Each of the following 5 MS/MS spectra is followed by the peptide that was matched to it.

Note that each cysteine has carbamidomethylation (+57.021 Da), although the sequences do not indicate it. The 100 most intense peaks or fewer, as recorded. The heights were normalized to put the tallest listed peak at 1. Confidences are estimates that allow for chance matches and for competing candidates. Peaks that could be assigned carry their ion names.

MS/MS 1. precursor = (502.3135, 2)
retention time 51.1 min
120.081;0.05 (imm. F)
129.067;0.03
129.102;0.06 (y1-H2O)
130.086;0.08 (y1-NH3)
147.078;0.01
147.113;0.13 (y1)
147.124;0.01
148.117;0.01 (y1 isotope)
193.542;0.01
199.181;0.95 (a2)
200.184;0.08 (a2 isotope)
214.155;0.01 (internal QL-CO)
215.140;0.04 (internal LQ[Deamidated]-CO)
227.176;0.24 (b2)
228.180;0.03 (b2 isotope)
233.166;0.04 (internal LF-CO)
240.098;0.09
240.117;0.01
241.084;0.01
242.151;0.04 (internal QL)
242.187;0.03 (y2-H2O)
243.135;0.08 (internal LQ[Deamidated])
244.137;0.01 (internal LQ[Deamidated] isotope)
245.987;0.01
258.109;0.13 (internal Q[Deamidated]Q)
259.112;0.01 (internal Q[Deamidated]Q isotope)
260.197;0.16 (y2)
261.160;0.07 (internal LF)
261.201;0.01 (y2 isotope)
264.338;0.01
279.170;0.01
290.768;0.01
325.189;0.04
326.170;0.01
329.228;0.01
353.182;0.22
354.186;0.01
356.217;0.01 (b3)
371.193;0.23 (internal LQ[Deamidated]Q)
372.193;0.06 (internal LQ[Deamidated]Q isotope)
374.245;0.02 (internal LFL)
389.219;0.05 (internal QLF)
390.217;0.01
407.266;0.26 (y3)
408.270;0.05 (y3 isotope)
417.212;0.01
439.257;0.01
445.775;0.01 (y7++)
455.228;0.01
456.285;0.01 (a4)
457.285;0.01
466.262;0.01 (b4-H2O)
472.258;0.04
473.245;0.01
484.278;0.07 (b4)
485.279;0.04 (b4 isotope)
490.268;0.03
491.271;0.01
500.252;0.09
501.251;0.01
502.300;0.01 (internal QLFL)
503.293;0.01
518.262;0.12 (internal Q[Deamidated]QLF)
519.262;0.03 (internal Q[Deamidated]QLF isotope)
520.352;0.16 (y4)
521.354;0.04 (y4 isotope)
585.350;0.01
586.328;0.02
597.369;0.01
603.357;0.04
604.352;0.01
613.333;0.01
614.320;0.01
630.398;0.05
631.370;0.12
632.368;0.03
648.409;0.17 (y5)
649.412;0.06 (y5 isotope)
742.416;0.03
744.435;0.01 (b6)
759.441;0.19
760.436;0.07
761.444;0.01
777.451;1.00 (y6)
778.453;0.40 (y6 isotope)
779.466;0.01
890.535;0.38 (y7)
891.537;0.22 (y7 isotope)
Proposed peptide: LLQ[Deamidated]QLFLK, very high, 99%
Monoisotopic mass: 1002.6114 Da

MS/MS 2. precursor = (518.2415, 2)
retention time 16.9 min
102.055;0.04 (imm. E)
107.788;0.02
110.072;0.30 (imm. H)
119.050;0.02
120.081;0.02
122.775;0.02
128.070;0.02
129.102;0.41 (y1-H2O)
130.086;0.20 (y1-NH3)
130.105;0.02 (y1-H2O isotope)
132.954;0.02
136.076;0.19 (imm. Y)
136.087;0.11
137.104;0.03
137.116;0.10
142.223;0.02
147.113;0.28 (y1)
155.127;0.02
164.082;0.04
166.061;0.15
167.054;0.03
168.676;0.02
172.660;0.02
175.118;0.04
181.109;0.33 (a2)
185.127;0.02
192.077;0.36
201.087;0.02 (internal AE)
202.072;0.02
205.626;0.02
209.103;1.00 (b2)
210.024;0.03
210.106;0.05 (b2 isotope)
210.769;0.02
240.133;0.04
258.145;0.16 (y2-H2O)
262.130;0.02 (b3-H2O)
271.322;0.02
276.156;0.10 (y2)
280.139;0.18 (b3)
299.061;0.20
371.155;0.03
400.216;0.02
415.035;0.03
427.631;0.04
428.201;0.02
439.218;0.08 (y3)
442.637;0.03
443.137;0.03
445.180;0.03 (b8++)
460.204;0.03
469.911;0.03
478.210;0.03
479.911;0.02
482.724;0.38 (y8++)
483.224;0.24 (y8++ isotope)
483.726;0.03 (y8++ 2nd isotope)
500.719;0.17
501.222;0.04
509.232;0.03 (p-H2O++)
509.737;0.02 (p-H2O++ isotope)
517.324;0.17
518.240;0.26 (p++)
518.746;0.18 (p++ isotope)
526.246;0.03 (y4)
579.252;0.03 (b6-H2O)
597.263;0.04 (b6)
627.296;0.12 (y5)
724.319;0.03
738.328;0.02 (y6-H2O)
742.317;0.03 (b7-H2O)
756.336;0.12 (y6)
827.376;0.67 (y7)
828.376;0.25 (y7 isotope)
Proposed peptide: AHAETSYEK, very high, 99%
Monoisotopic mass: 1034.4669 Da

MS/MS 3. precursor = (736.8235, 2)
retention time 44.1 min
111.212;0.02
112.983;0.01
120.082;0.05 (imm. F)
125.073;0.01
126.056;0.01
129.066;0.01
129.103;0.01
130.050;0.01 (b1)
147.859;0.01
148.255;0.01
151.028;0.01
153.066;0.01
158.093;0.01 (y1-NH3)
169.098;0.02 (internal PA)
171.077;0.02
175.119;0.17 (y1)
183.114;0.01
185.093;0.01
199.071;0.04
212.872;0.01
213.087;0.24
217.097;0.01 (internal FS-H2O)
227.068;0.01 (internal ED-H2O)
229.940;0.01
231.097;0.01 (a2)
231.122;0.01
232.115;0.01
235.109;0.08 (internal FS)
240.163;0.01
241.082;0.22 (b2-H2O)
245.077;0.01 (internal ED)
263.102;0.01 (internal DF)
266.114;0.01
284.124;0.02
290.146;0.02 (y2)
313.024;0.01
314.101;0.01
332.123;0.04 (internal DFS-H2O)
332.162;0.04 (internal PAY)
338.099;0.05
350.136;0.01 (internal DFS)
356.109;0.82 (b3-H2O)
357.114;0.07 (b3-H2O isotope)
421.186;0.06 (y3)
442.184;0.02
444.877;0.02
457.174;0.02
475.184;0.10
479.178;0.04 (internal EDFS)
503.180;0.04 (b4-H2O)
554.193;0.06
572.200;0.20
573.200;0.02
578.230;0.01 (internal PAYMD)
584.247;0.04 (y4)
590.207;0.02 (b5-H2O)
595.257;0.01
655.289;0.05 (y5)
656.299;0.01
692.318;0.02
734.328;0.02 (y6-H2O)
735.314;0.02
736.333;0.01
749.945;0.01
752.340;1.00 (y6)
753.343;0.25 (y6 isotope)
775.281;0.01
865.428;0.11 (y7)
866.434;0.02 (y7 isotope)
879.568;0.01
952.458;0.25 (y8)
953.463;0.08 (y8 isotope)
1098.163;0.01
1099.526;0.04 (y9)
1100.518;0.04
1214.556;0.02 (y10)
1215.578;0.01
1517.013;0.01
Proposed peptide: [Acetyl]-SEDFSLPAYMDR, very high, 99%
Monoisotopic mass: 1471.6289 Da

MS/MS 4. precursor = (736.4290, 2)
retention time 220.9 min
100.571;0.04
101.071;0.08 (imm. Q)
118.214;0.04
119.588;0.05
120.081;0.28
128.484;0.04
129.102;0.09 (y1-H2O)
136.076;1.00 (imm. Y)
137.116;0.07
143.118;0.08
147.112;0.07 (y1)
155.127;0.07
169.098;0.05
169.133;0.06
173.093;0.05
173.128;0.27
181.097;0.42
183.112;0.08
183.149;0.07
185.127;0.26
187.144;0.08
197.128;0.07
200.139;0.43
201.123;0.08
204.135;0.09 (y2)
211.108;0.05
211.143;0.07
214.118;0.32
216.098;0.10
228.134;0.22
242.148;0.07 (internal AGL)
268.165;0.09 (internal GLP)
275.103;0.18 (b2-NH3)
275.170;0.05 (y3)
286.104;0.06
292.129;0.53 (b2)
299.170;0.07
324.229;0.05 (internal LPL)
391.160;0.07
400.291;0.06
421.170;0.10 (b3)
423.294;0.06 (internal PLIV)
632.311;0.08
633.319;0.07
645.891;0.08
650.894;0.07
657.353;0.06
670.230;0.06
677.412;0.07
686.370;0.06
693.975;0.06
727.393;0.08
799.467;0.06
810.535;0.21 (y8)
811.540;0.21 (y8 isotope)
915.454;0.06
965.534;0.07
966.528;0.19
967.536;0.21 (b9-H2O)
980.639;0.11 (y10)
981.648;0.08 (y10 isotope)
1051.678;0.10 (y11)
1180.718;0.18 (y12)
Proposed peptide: YQQ[Deamidated]AGLPLIVLAGK, very high, 99%
Monoisotopic mass: 1470.8446 Da

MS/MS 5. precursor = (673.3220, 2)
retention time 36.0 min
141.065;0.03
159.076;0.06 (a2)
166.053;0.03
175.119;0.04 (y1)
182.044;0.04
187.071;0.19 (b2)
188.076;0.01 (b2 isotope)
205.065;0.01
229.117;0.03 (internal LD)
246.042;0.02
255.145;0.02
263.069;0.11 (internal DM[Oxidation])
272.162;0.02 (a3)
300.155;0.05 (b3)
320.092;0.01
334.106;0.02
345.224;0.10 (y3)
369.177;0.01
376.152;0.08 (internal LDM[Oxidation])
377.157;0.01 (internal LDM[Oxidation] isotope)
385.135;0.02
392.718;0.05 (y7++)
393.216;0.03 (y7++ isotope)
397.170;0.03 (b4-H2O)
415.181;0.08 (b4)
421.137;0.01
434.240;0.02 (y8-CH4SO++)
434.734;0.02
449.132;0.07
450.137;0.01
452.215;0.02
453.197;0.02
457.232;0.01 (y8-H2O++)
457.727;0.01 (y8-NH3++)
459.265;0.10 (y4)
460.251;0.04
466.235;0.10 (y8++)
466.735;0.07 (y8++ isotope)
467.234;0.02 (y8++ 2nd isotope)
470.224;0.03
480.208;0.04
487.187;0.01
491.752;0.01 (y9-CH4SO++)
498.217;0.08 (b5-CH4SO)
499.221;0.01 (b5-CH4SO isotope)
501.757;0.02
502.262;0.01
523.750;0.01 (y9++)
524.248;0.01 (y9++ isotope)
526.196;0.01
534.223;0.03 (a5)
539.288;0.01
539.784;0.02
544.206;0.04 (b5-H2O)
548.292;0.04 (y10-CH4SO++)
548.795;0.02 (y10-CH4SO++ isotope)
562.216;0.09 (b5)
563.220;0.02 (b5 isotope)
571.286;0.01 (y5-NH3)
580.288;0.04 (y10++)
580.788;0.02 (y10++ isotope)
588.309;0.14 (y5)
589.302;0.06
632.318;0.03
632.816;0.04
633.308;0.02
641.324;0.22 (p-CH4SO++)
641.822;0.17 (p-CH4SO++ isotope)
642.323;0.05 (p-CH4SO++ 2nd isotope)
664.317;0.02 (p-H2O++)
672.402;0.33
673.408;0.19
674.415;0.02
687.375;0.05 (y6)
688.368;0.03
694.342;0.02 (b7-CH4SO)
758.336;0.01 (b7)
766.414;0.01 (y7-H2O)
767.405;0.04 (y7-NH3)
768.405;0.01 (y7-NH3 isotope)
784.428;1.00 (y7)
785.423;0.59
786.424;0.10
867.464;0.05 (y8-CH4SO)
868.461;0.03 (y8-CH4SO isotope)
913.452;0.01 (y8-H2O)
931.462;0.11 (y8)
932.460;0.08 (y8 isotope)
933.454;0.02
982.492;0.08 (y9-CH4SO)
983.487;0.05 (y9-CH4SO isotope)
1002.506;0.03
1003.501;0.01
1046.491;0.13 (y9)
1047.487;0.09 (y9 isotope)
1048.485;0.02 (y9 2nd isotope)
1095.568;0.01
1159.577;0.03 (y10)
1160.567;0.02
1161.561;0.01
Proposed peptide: GELDM[Oxidation]PVENGLR, very high, 99%
Monoisotopic mass: 1344.6344 Da

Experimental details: organism=Homo sapiens. Protease for the digest: trypsin. Peptide fragmentation: HCD.